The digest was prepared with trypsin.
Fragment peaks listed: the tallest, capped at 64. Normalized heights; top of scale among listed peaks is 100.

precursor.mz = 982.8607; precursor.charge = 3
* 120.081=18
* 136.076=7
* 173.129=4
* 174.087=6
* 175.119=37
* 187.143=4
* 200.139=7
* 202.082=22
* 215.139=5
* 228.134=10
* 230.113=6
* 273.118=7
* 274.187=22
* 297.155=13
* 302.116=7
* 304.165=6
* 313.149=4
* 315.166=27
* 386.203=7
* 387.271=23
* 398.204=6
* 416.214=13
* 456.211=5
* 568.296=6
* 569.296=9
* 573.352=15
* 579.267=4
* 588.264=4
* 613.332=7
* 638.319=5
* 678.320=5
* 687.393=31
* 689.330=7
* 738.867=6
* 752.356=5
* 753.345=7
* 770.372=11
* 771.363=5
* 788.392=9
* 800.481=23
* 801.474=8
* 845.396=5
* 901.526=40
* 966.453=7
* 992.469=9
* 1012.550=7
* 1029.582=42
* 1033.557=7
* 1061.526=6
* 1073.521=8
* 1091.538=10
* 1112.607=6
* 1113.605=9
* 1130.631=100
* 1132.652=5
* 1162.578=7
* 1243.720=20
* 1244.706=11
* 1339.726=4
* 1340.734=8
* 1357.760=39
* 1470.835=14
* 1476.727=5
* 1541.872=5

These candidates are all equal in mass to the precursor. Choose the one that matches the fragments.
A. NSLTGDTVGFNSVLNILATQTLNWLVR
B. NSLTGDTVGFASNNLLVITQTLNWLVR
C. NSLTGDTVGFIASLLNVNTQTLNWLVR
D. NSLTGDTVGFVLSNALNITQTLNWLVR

Answer: D, NSLTGDTVGFVLSNALNITQTLNWLVR.

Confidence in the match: near certain, 99%
Ions assigned: imm F (120.081), a2 (174.087), y1 (175.119), int LT-CO (187.143), int LN-CO (200.139), b2 (202.082), int LT (215.139), int LN (228.134), int TQ (230.113), int SNA (273.118), y2 (274.187), b3-H2O (297.155), int VGF (304.165), b3 (315.166), int LSNA (386.203), y3 (387.271), b4-H2O (398.204), b4 (416.214), b5-NH3 (456.211), y4 (573.352), b6 (588.264), y5 (687.393), b8-H2O (770.372), y6 (800.481), b9 (845.396), y7 (901.526), b10 (992.469), y8-NH3 (1012.550), y8 (1029.582), b11-H2O (1073.521), b11 (1091.538), y9-NH3 (1113.605), y9 (1130.631), y10 (1243.720), y11-NH3 (1340.734), y11 (1357.760), y12 (1470.835), b15 (1476.727), y13 (1541.872)